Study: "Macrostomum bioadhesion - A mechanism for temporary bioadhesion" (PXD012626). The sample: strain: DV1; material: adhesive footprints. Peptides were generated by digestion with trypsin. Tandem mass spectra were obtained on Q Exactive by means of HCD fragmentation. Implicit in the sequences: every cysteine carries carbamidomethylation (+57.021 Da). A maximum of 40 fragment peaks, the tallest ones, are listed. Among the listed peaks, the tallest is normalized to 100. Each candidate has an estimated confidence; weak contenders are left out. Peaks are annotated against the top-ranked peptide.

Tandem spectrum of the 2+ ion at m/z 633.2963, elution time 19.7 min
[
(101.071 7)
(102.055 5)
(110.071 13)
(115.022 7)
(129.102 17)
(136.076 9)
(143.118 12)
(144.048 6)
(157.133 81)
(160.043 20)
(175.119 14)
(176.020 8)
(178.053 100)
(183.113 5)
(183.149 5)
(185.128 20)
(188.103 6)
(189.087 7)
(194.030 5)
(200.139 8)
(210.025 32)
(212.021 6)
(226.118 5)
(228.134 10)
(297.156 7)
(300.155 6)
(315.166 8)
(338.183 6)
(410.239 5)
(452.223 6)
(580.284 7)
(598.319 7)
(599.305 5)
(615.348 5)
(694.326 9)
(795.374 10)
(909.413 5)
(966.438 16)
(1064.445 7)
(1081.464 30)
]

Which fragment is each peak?
175.119 -> y_1 +R; 338.183 -> y_2 +Y; 452.223 -> y_3 +N; 580.284 -> y_4 +Q; 694.326 -> y_5 +N; 795.374 -> y_6 +T; 909.413 -> y_7 +N; 966.438 -> y_8 +G; 1081.464 -> y_9 +D; 185.128 -> b_2 +AI; 300.155 -> b_3 +D; 1064.445 -> y_9-NH3; 157.133 -> a_2; 101.071 -> imm. Q; 136.076 -> imm. Y

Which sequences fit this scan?
1. AIDGNTNQNYR (high, 99%)

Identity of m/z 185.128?
m/z 185.128 represents b_2, namely the first 2 residues (AI), charge 1+.

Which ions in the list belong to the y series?
y1, y2, y3, y4, y5, y6, y7, y8 and y9.